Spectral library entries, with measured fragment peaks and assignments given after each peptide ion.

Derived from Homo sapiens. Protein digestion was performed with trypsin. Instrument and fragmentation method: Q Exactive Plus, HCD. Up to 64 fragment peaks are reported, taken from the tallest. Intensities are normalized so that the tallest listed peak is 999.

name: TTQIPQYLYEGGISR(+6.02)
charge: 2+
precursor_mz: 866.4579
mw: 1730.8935
masses: [175.1073,181.1392,185.0922,196.1441,197.1282,198.1246,201.0689,202.1183,203.1027,212.1032,214.1549,215.1370,226.1190,230.1153,240.0974,242.1501,268.1702,313.1509,327.1680,331.1613,389.1839,416.2518,426.2348,444.2473,495.2997,502.2650,624.3417,636.3185,644.8354,665.3285,701.3741,787.4051,900.4881,1050.5166,1063.5532,1174.5826,1191.6082,1270.6656,1271.6342,1287.6682,1288.6643,1401.7491,1529.8199]
heights: [18,12,110,12,18,11,14,14,28,10,54,16,70,18,11,31,12,262,15,181,37,21,14,54,48,21,30,18,70,11,15,82,70,11,102,14,43,20,20,43,999,51,14]
annotation: ["a2","y1","b2-H2O",null,null,"int. PQ-CO",null,"int. TQ-CO","b2","int. TQ-H2O","int. QI-CO",null,"int. PQ","int. TQ",null,"int. QI","y2","b3-H2O",null,"b3","int. PQY","a4","b4-H2O","b4","y5","int. IPQY","y6","y11-NH3 2+","y11 2+","int. PQYLY","y12 2+","y7","y8",null,"y9","y10-NH3","y10",null,"y11-NH3",null,"y11","y12","y13"]
Match confidence: 99%

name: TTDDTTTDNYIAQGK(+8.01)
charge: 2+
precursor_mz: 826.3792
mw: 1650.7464
masses: [155.1271,157.0974,159.0765,171.0768,175.1080,185.0922,189.0876,194.1404,200.1030,203.1028,208.1596,212.1486,217.0819,231.0609,256.0924,282.1086,300.1195,305.2123,314.0981,318.1293,322.1973,323.1807,332.1089,340.2072,371.1212,376.2085,391.1980,393.1381,394.2185,397.1368,407.2554,410.2471,411.2446,415.1459,433.1573,472.1660,480.1747,488.1992,494.1844,498.1831,516.1951,524.3293,534.2029,595.2325,599.2305,617.2416,687.3931,708.3201,801.4343,916.4615,926.3400,1015.5328,1016.5197,1017.5098,1110.4314,1117.5718,1118.5574,1128.4355,1219.6082,1334.6434,1335.6272,1431.6504,1448.6849,1449.6627]
heights: [78,289,72,62,775,356,54,74,48,600,92,630,165,94,57,57,270,166,134,135,137,205,307,324,55,66,75,65,51,99,67,48,999,227,269,60,49,47,65,157,193,312,123,50,90,80,161,49,228,333,77,51,47,550,63,56,582,79,240,137,85,69,51,334]
annotation: ["y1",null,null,null,"a2","b2-H2O","int. TD-CO",null,"int. AQ","b2",null,"y2","int. TD","int. DD",null,null,"b3-H2O",null,"int. TDD-H2O","b3","y3-H2O","y3-NH3","int. TDD","y3",null,null,"int. NYI","int. DNY","y4-NH3",null,null,null,"y4","b4-H2O","b4",null,null,null,null,null,"b5-H2O","y5","b5",null,null,"b6-H2O","y6",null,"y7","y8",null,null,null,"y9","b10-H2O",null,"y10","b10","y11","y12",null,"y13-H2O",null,"y13"]
Match confidence: 99%

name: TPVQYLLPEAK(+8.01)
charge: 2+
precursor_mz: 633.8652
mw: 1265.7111
masses: [133.1278,136.0762,137.1036,137.1169,147.1131,155.0818,155.1271,169.1338,171.1132,173.0928,185.1279,187.1445,197.1286,199.1079,199.1803,208.1546,215.1400,221.1294,226.1643,227.1024,228.1348,234.1448,243.0770,260.1029,277.1555,280.1648,292.1301,298.1400,298.1768,315.2044,316.1149,325.1883,365.1913,391.1985,405.2133,426.2360,448.2650,452.2604,466.2348,476.2747,488.2491,518.3005,561.3035,565.3442,579.3171,583.3450,589.2964,601.3362,602.3234,619.3556,678.4354,702.3748,714.4214,763.4316,815.4700,841.4917,892.4932,895.5150,947.4910,952.5242,969.5542,1007.5162,1053.4902,1068.6190]
heights: [50,155,131,155,59,77,198,325,368,52,50,282,178,361,51,56,58,54,458,140,93,68,112,71,50,82,60,124,177,55,51,213,47,50,117,142,66,999,78,80,48,51,50,206,55,144,106,91,62,48,172,112,49,59,100,425,49,55,80,176,360,97,52,188]
annotation: [null,"immonium Y",null,"y1-H2O",null,null,"y1","int. PV-CO","a2",null,null,null,"int. PV","b2",null,"y2-H2O",null,null,"y2","int. PE","int. VQ",null,null,null,"int. YL","b3-H2O","int. QY","int. PEA","b3",null,null,"int. PVQ",null,"int. VQY","int. QYL","b4",null,"y4",null,"y8-H2O 2+","int. PVQY","int. QYLL","a5","y5",null,"y10 2+","b5","int. PVQYL",null,null,null,null,"int. PVQYLL",null,"b7","y7",null,null,null,"y8-NH3","y8",null,null,"y9"]
Match confidence: 99%

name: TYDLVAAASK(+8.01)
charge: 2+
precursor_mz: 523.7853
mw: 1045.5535
masses: [120.0571,120.0809,129.1024,130.0500,133.1279,134.1120,136.0758,137.1035,137.1169,143.1181,147.0768,147.1134,151.1385,155.1279,157.0973,171.0777,173.1287,175.0881,175.1188,176.0935,183.1137,185.1277,187.1442,189.0874,192.1022,193.0977,197.1281,201.0700,201.1238,215.1391,221.0919,221.1306,223.1076,224.1485,229.1183,237.1236,242.1580,251.1033,265.1190,279.0982,285.1634,298.2129,310.2134,311.1724,313.1965,328.1887,334.1775,335.1779,380.1464,384.2335,399.2244,455.2709,470.2658,518.2755,536.2828,541.3006,554.3394,667.4236,781.4454,782.4534,833.4197,844.4541,845.4488,945.5217]
heights: [20,121,84,37,26,22,277,38,76,20,43,36,25,99,19,23,152,22,28,43,56,43,112,45,45,65,28,25,87,32,185,20,64,20,54,999,91,27,92,45,23,47,22,51,108,70,38,66,168,111,69,182,57,21,129,37,167,103,22,352,48,34,57,23]
annotation: [null,null,null,null,null,null,"immonium Y",null,"y1-H2O",null,null,null,null,"y1",null,null,null,null,null,null,null,null,null,null,null,null,null,null,"int. DL-CO",null,null,null,null,"y2-H2O","int. DL","a2","y2","int. YD-CO","b2","int. YD",null,null,null,null,"y3","int. DLV",null,null,"b3","y4","int. DLVA","y5",null,null,null,null,"y6","y7",null,"y8",null,null,null,"y9"]
Match confidence: 99%

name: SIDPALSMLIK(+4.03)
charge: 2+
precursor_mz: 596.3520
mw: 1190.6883
masses: [133.1275,134.1117,136.0763,141.1023,151.1381,159.1128,169.0976,173.1089,173.1287,185.0925,185.1655,187.1451,199.1811,201.1236,201.1478,207.1130,213.0867,213.1594,216.0977,219.0809,229.1185,237.1233,264.2227,270.1461,282.1807,284.1248,288.1556,316.1511,324.0289,332.1669,342.0391,342.2029,344.0351,357.0692,369.1580,369.2139,377.3065,397.2068,403.0846,426.1734,438.2750,438.7809,445.2468,482.2438,484.2384,500.2535,508.3470,585.3472,613.3387,615.2784,650.4339,707.4572,708.4643,726.4269,728.3705,751.4825,778.4825,779.5012,850.5526,875.5457,876.5555,963.6453,990.5725,991.5789]
heights: [29,31,60,68,81,28,127,23,999,54,27,24,53,503,21,25,42,19,32,27,158,42,43,35,60,97,32,146,26,51,69,48,23,24,19,28,39,24,168,24,21,238,43,36,23,62,35,33,108,27,55,21,150,45,77,64,26,162,59,46,351,20,27,163]
annotation: ["y1-H2O","y1-NH3",null,"int. PA-CO","y1",null,"int. PA",null,"a2","int. DP-CO",null,null,null,"b2",null,null,"int. DP",null,null,"int. SM","int. ID",null,"y2",null,"int. PAL","int. DPA","a3","b3",null,"int. LSM",null,null,null,null,null,"int. PALS","y3","int. IDPA",null,null,null,"y8 2+","int. LSML",null,"b5","int. PALSM","y4",null,"int. PALSML",null,null,null,"y6",null,null,null,null,"y7",null,null,"y8",null,null,"y9"]
Match confidence: 99%